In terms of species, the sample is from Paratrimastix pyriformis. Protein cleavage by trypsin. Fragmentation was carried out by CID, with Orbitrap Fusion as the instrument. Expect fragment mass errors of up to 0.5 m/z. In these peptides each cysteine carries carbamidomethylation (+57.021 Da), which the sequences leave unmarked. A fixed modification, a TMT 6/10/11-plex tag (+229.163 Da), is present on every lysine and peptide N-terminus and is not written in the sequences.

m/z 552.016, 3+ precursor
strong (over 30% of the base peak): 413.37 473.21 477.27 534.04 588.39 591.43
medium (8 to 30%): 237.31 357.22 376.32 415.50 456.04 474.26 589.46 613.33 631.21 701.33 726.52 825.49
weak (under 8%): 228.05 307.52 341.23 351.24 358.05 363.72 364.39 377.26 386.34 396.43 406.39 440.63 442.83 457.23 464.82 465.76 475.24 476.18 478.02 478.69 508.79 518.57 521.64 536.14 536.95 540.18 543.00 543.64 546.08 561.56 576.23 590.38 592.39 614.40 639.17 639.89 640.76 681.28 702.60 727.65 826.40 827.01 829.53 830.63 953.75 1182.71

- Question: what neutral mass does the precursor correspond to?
  1653.026 Da, which is the difference m/z − 1.00728 multiplied by 3.

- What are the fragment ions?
  376.32 y1 +K, 473.21 y2 +P, 237.31 y2^2, 588.39 y3 +D, 701.33 y4 +L, 351.24 y4^2, 829.53 y5 +Q, 415.50 y5^2, 464.82 y6^2 +V, 613.33 b4, 726.52 b5 +I, 363.72 b5^2, 825.49 b6 +V, 413.37 b6^2, 953.75 b7 +Q, 477.27 b7^2, 534.04 b8^2 +L, 591.43 b9^2 +D, 639.89 b10^2 +P, 456.04 y6-H2O^2, 631.21 b10-H2O^2, 377.26 y1+i, 474.26 y2+i, 589.46 y3+i, 727.65 b5+i, 826.40 b6+i, 830.63 y5+i

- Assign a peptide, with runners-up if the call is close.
  ALAQIVQLDPK
Conf.: very strong, 99%
Other contenders: none